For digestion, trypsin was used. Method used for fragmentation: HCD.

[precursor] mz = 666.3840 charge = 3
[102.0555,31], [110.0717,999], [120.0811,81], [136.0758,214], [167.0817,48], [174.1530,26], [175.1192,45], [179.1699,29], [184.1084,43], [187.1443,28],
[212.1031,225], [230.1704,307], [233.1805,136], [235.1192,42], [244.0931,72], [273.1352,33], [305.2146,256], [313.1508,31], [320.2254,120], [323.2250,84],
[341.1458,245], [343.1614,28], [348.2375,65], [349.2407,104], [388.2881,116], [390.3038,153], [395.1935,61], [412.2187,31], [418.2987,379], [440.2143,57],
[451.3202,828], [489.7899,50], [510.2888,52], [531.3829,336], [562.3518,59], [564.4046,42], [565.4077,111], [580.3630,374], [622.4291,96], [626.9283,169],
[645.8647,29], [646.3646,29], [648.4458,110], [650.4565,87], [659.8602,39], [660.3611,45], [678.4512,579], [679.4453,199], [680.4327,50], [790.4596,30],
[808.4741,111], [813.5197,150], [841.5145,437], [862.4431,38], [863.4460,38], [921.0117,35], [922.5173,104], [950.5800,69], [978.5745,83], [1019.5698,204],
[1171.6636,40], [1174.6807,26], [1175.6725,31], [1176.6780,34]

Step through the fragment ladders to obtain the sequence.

Given a precursor m/z of 666.3840 and a charge of 3+, the neutral mass equals 1996.130 Da.

Beginning at water plus a proton (19.018), read the y ions from the C-terminus:
y1 451.3202: +432.3024 = K(+304.21)
y2 580.3630: +129.0428 = E
y4 808.4741: +228.1111 = tentatively D + L/I, or E + V, or M + P, order unknown
y5 922.5173: +114.0432 = N
y6 1019.5698: +97.0525 = P
Step from the last y ion to MH+: 977.57 = residues left unassigned

b-ion series, N-terminus onward, starting at 1.007 (a proton):
b1 418.2987: +417.2914 = L/I with the terminal +304.21
b2 531.3829: +113.0842 = L/I
b3 678.4512: +147.0683 = F
b4 841.5145: +163.0633 = Y
b5 978.5745: +137.0600 = H

That gives (tmtpro)-LLFYHPN[228.1111 Da]EK(tmtpro); these steps do not settle the rest. Each L may be isoleucine.

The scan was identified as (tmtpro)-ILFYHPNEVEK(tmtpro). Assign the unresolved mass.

- EV: calculated 228.111, observed 228.1111
Total: 1996.128 Da calculated, 1996.130 Da from the precursor.

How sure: 99%
What each peak is:
451.3202,y1
580.3630,y2
808.4741,y4
922.5173,y5
1019.5698,y6
510.2888,y6(2+)
418.2987,b1
531.3829,b2
678.4512,b3
841.5145,b4
978.5745,b5
489.7899,b5(2+)
659.8602,b8(2+)
562.3518,y2-18
790.4596,y4-18
1171.6636,b7-18
390.3038,a1
650.4565,a3
813.5197,a4
950.5800,a5
184.1084,int. PN-28
212.1031,int. PN
235.1192,int. HP
244.0931,int. NE
341.1458,int. PNE
343.1614,int. NEV
440.2143,int. PNEV
102.0555,imm(E)
110.0717,imm(H)
120.0811,imm(F)
136.0758,imm(Y)
305.2146,tag ion
660.3611,b8(2+) iso1